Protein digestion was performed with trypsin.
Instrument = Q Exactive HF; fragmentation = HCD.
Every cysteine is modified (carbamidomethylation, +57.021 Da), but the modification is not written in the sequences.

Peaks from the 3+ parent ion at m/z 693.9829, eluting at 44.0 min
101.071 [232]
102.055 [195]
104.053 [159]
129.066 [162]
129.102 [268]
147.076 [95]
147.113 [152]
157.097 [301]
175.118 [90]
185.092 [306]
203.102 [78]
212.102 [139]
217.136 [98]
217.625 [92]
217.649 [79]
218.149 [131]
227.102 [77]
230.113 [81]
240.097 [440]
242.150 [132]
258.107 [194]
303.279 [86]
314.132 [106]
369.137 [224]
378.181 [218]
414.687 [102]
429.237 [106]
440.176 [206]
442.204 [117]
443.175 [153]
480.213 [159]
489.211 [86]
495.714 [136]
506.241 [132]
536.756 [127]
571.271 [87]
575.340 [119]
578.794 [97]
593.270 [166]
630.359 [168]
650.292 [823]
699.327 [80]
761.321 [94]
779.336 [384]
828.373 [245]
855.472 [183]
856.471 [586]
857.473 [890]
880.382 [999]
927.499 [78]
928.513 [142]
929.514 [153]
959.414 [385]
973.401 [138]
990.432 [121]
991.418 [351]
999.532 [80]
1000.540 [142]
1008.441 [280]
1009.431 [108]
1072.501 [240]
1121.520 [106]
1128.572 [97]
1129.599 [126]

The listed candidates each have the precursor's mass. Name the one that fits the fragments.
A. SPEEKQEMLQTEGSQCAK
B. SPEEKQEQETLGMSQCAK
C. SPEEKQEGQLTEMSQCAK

Option: A; peptide: SPEEKQEMLQTEGSQCAK.

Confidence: near certain
Interpreted peaks: 101.071 -> immonium Q, 102.055 -> immonium E, 104.053 -> immonium M, 129.102 -> y1-H2O, 147.113 -> y1, 157.097 -> a2, 185.092 -> b2, 212.102 -> QT-H2O internal, 218.149 -> y2, 227.102 -> PE internal, 230.113 -> QT internal, 240.097 -> QE-H2O internal, 242.150 -> LQ internal, 258.107 -> QE internal, 314.132 -> b3, 378.181 -> y3, 414.687 -> b7²⁺, 443.175 -> b4, 480.213 -> b8²⁺, 489.211 -> y4-NH3, 495.714 -> y9-H2O²⁺, 506.241 -> y4, 536.756 -> b9²⁺, 571.271 -> b5, 593.270 -> y5, 650.292 -> y6, 699.327 -> b6, 761.321 -> y7-H2O, 779.336 -> y7, 828.373 -> b7, 880.382 -> y8, 959.414 -> b8, 990.432 -> y9-H2O, 991.418 -> y9-NH3, 1008.441 -> y9, 1072.501 -> b9, 1121.520 -> y10